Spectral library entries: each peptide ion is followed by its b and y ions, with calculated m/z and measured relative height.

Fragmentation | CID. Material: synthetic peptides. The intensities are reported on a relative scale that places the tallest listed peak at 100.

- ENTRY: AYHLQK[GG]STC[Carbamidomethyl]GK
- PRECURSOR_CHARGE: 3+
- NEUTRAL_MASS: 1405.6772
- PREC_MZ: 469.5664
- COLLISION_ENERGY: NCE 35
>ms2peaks
147.113:1 y1
186.587:2 b3^2+
204.134:8 y2
235.108:7 b2
243.129:5 b4^2+
276.626:1 y5^2+
307.158:4 b5^2+
364.165:14 y3
372.167:28 b3
397.695:47 y6^2+
428.227:95 b6^2+
461.724:8 y7^2+
465.213:13 y4
485.251:13 b4
518.266:35 y8^2+
522.267:4 b8^2+
552.245:82 y5
586.796:100 y9^2+
602.282:8 b9^2+
613.309:39 b5
630.793:21 b10^2+
668.327:17 y10^2+
794.383:9 y6
855.447:1 b6

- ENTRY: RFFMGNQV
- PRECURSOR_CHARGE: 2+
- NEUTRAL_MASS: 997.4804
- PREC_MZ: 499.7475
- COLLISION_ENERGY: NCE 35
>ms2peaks
246.145:9 y2
304.177:7 b2
320.157:3 b5^2+
360.188:4 y3
377.179:19 b6^2+
417.209:16 y4
441.208:100 b7^2+
451.245:34 b3
548.250:20 y5
582.286:56 b4
639.307:13 b5
695.318:4 y6
753.350:21 b6
881.409:34 b7

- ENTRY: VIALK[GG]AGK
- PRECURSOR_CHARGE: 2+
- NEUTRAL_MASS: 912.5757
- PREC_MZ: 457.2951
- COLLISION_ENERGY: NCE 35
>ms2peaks
147.113:1 y1
204.134:3 y2
213.160:26 b2
275.171:10 y3
284.197:11 b3
351.219:6 y6^2+
397.281:4 b4
407.761:5 y7^2+
517.309:19 y4
630.393:15 y5
639.419:7 b5
701.430:100 y6
710.456:5 b6
767.477:3 b7
814.515:2 y7

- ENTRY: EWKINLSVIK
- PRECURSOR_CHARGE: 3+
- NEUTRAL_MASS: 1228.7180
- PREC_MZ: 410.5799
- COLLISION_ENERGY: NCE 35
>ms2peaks
130.602:3 y2^2+
147.113:6 y1
180.136:3 y3^2+
223.652:16 y4^2+
260.197:22 y2
280.194:16 y5^2+
337.216:25 y6^2+
359.265:56 y3
392.721:25 b6^2+
393.758:28 y7^2+
446.297:100 y4
457.805:22 y8^2+
542.313:3 b9^2+
559.381:31 y5
673.424:16 y6

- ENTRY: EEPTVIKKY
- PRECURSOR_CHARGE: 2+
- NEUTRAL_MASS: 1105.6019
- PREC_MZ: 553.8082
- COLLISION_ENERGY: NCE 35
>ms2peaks
182.081:4 y1
259.092:9 b2
310.176:14 y2
424.766:100 y7^2+
438.271:11 y3
463.271:8 b8^2+
489.287:5 y8^2+
650.424:7 y5
669.345:4 b6
751.471:4 y6
848.524:39 y7
925.535:4 b8

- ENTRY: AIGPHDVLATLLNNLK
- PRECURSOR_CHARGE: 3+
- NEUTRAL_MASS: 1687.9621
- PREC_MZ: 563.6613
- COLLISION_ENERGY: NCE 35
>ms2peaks
185.128:1 b2
260.197:1 y2
357.729:5 y6^2+
374.240:2 y3
402.224:3 b8^2+
408.253:12 y7^2+
437.743:7 b9^2+
443.771:5 y8^2+
488.283:55 y4
500.314:3 y9^2+
544.809:28 b11^2+
601.367:100 y5
658.372:3 b13^2+
690.357:3 b7
714.451:11 y6
715.394:10 b14^2+
752.928:4 y14^2+
771.936:8 b15^2+
803.441:8 b8
815.499:6 y7
874.478:8 b9
886.536:2 y8
975.526:7 b10
1088.610:1 b11

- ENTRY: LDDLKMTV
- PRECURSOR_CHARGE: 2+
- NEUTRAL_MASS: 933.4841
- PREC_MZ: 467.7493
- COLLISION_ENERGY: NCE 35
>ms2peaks
219.134:9 y2
229.118:45 b2
344.145:20 b3
350.174:5 y3
353.694:1 y6^2+
409.210:10 b7^2+
411.207:5 y7^2+
457.229:10 b4
478.269:22 y4
585.324:4 b5
591.353:18 y5
706.380:100 y6
716.365:10 b6
817.412:32 b7
821.407:21 y7

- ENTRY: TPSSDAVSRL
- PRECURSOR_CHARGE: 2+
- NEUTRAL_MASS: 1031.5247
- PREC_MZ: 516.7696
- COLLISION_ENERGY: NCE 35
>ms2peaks
199.108:26 b2
286.140:6 b3
288.203:7 y2
330.687:1 y6^2+
373.172:6 b4
374.203:2 y7^2+
375.235:44 y3
417.719:5 y8^2+
451.222:51 b9^2+
466.246:100 y9^2+
474.303:45 y4
488.199:20 b5
545.341:50 y5
559.236:8 b6
658.304:10 b7
660.367:51 y6
745.336:6 b8
747.400:47 y7
834.432:82 y8
901.437:3 b9
931.484:5 y9

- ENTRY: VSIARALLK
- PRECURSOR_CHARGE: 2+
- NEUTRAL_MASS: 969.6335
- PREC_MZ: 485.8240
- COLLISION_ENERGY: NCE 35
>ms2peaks
147.113:15 y1
187.108:7 b2
222.663:4 y4^2+
260.197:21 y2
300.192:4 b3
300.713:2 y5^2+
336.232:4 y6^2+
356.229:5 b7^2+
371.229:5 b4
373.281:11 y3
392.774:52 y7^2+
412.771:5 b8^2+
436.290:78 y8^2+
444.318:8 y4
527.330:8 b5
598.367:10 b6
600.419:10 y5
671.456:32 y6
711.451:56 b7
784.540:24 y7
824.535:100 b8
871.572:14 y8

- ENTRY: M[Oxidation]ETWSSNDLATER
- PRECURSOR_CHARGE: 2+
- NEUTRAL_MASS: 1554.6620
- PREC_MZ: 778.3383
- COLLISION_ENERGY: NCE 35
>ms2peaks
277.085:18 b2
304.162:7 y2
378.133:17 b3
405.209:30 y3
476.246:38 y4
564.212:10 b4
589.330:19 y5
640.299:6 y11^2+
651.244:9 b5
704.357:16 y6
738.276:5 b6
818.400:21 y7
852.319:4 b7
905.432:47 y8
967.346:10 b8
992.464:100 y9
1080.430:11 b9
1151.467:14 b10
1178.544:59 y10
1252.515:5 b11
1279.591:35 y11
1381.558:4 b12
1408.634:1 y12

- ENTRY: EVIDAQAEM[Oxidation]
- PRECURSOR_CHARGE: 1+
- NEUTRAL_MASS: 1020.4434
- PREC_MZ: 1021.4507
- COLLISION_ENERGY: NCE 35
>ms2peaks
295.096:2 y2
342.202:1 b3
366.133:9 y3
457.229:5 b4
494.192:30 y4
528.266:14 b5
565.229:21 y5
656.325:45 b6
680.256:32 y6
727.362:75 b7
793.340:39 y7
856.405:100 b8